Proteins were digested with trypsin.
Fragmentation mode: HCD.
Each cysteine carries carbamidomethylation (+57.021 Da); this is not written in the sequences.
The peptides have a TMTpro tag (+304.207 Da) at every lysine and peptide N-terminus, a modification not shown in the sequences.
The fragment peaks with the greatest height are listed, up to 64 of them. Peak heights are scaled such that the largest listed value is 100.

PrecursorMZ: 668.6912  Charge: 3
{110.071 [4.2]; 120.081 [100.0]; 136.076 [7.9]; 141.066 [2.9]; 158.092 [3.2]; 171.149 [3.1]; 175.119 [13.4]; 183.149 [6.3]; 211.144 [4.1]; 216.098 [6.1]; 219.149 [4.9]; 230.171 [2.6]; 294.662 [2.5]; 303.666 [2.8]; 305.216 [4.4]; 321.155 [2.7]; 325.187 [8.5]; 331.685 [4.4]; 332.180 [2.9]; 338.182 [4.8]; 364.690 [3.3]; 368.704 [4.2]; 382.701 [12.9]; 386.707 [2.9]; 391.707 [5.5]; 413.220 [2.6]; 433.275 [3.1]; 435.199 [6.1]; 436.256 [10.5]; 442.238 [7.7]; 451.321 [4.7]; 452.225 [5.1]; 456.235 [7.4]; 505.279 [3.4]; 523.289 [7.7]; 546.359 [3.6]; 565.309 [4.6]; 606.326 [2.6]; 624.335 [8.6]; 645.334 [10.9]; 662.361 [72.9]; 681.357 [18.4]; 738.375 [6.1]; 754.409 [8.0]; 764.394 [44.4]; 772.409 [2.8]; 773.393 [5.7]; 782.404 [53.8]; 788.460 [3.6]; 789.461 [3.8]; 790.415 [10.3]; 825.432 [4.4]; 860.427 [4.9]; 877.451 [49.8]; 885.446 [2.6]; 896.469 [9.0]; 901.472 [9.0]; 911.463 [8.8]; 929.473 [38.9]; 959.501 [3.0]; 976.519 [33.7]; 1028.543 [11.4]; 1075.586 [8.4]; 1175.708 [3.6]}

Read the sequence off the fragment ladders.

Charge 3+ and m/z 668.6912 put the neutral mass of the precursor at 2003.052 Da.

y series, read from the C-terminus, beginning at water plus a proton (19.018):
y1 175.119: +156.101 = R
y2 338.182: +163.063 = Y
y3 452.225: +114.043 = N
y4 565.309: +113.084 = L/I
y5 662.361: +97.052 = P
y6 790.415: +128.054 = Q
y7 877.451: +87.036 = S
y8 976.519: +99.068 = V
y9 1075.586: +99.067 = V
Spacing between the final y ion and MH+: 928.47 = unidentified residues

b ladder, read from the N-terminal end, beginning with a proton (1.007):
b1 436.256: +435.249 = M with the terminal +304.21
b2 523.289: +87.033 = S
b3 624.335: +101.046 = T
b4 681.357: +57.022 = G
b5 782.404: +101.047 = T
b6 929.473: +147.069 = F
b7 1028.543: +99.070 = V

The matching sequence is MSTGTFVVSQPLNYR, which has a calculated mass of 2003.047 Da. The mass differences alone cannot distinguish L from I.

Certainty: 99%
Peak assignments:
F immonium: 120.081
y5: 662.361
b5: 782.404
y7: 877.451
b5-H2O: 764.394
b6: 929.473
y8: 976.519
b4: 681.357
y1: 175.119
b7: 1028.543
y5-NH3: 645.334
b1: 436.256
y6: 790.415
a6: 901.472
b6-H2O: 911.463
b3: 624.335
internal PLN: 325.187
y9: 1075.586
a5: 754.409
Y immonium: 136.076
b2: 523.289
internal PL-CO: 183.149
internal SQ: 216.098
y3-NH3: 435.199
y6-NH3: 773.393
y3: 452.225
y7-NH3: 860.427
y2: 338.182
y4: 565.309
cleaved tag: 305.216
y5²⁺: 331.685
internal PL: 211.144
b2-H2O: 505.279
y1-NH3: 158.092
y8-NH3: 959.501
y2-NH3: 321.155
b3-H2O: 606.326